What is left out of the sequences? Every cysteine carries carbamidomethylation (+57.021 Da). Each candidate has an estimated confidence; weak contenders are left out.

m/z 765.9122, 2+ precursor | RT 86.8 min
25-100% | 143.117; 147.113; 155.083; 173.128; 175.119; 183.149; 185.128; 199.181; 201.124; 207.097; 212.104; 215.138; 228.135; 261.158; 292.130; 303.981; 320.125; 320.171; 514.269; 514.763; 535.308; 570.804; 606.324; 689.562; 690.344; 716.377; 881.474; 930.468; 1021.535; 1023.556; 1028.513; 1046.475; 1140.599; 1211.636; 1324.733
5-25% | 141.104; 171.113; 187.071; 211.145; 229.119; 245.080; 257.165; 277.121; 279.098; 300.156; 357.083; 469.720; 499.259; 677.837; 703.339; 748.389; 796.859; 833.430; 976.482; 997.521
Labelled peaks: 207.097 is y2 +TS, 320.171 is b2 +YR, 716.377 is b6, 930.468 is b8 +VD, 514.269 is b9++ +P, 1140.599 is b10 +L, 570.804 is b10++, 1211.636 is b11 +A, 606.324 is b11++, 1324.733 is b12 +I
Interpretation: YRIPADVDPLAITS
Probability: 0.90
Could also be: YRIPDAVDPLAITS, probability 0.05
Mods: none
Chemical formula: C69H111N17O22
Calculated monoisotopic mass: 1529.8090 Da
Precursor error: +0.6 ppm
Explained intensity: 27%
Bond coverage: 7 of 13
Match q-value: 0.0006
Protein match: Alpha-crystallin B chain (CRYAB, P02510)
Taxon: Bos taurus
Cleavage: one end was not made by the enzyme
Order not fixed by the main ion series: Y1-R2, I3-D6, V7-D8, T13-S14

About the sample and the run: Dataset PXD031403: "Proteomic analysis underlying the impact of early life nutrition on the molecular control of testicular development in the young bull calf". Sample from Bos taurus. Recorded for this sample: material: testes parenchyma. Digest: trypsin. Mass spectrometer Q Exactive, fragmentation HCD.